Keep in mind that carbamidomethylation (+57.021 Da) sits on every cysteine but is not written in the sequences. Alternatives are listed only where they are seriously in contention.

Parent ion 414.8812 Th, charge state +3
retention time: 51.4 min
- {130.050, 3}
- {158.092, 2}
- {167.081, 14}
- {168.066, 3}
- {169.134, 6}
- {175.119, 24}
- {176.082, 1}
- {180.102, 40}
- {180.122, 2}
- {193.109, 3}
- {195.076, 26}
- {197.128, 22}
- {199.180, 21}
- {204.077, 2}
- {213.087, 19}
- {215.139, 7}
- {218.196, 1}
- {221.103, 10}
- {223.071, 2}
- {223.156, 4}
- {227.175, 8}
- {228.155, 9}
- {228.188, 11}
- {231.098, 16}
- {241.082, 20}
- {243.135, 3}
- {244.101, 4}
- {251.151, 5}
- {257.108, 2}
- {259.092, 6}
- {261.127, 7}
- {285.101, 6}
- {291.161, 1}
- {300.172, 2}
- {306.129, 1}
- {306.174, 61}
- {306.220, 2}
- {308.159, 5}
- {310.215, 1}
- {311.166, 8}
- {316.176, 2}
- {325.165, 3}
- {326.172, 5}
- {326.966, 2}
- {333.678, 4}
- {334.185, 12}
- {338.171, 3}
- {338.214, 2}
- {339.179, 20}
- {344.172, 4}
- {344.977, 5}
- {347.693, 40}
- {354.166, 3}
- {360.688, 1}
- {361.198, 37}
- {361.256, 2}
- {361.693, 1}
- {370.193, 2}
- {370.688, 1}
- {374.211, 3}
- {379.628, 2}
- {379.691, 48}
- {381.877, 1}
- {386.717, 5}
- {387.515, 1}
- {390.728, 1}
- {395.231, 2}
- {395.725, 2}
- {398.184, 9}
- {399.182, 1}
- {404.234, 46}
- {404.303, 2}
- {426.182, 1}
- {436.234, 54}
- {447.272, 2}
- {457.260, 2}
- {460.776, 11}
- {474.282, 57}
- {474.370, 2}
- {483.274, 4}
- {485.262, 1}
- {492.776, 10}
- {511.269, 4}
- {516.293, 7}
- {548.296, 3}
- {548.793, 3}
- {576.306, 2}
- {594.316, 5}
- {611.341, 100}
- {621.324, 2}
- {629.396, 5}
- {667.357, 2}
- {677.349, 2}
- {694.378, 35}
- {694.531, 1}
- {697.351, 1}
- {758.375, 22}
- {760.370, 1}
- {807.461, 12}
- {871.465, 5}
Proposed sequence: EEILM(ox)HLWR
ID confidence: 99%
Other contenders: none
Monoisotopic mass: 1241.6227 Da; Backbone bonds with an ion: 7 of 8; Protein: Beta-Ala-His dipeptidase (CNDP1, Q96KN2); Taxon: Homo sapiens
Annotation:
175.12	y1+
361.20	y2+
474.28	y3+
611.34	y4+
306.17	y4++
758.38	y5+
379.69	y5++
871.47	y6+
436.23	y6++
291.16	y6+++
492.78	y7++
259.09	b2+
485.26	b4+
158.09	y1-NH3+
344.17	y2-NH3+
457.26	y3-NH3+
594.32	y4-NH3+
694.38	y5-CH4SO+
347.69	y5-CH4SO++
807.46	y6-CH4SO+
404.23	y6-CH4SO++
460.78	y7-CH4SO++
548.30	y8-H2O++
241.08	b2-H2O+
354.17	b3-H2O+
231.10	a2+
199.18	internal-IL-CO
215.14	internal-EI-CO
223.16	internal-HL-CO
227.18	internal-IL
243.14	internal-EI
251.15	internal-HL
257.11	internal-M(ox)H-CO
261.13	internal-LM(ox)
285.10	internal-M(ox)H
300.17	internal-LW
374.21	internal-ILM(ox)
398.18	internal-LM(ox)H
511.27	internal-ILM(ox)H
548.79	y8-H2O++ 13C

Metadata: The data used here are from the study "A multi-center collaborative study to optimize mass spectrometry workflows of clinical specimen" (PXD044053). The biological material was derived from Homo sapiens. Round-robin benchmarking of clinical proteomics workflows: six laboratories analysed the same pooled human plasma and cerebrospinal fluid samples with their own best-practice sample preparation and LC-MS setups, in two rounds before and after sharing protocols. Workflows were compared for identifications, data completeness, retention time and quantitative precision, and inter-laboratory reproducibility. The digest was prepared with trypsin. These are HCD spectra.